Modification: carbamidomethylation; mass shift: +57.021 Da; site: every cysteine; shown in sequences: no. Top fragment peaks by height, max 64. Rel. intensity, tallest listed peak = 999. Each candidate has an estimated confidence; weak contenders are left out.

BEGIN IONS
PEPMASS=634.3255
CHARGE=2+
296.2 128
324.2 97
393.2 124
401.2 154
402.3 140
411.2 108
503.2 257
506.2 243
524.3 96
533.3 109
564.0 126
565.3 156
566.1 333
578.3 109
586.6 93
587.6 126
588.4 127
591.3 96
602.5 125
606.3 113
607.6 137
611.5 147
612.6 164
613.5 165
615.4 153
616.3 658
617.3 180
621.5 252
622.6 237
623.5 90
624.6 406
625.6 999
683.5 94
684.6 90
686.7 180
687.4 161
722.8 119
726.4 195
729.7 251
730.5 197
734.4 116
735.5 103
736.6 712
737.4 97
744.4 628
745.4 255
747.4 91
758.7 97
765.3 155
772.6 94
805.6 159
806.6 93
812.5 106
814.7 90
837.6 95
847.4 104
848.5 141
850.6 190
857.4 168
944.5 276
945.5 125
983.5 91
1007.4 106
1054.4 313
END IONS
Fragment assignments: y4 at 503.2, y5 +L at 616.3, y6 +A at 687.4, y7 +G at 744.4, y8 +I at 857.4, y9 +S at 944.5, b2 +CY at 324.2, b3 +S at 411.2, b4 +I at 524.3, b7 +GAL at 765.3, y7-18 at 726.4, b3-18 at 393.2, b4-18 at 506.2, parent-18^2 at 625.6, y5 M+1 at 617.3, y7 M+1 at 745.4, y9 M+1 at 945.5
Sequence: CYSIGALSIQR
Estimated probability: 0.99
Close rivals: none in contention
Modified residues: only the fixed ones
Elemental formula: C54H90N16O17S
Precursor error: -2.1 ppm
Matched intensity: 39%
Bonds covered: 6 of 10
Measured neutral mass: 1266.636 Da

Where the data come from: Sample: Magallana gigas. The sample: material: gill mitochondria; extract: phosphoprotein-enriched mitochondrial proteins. The digestion used trypsin. Fragment masses are of low resolution, good to about 0.5 m/z.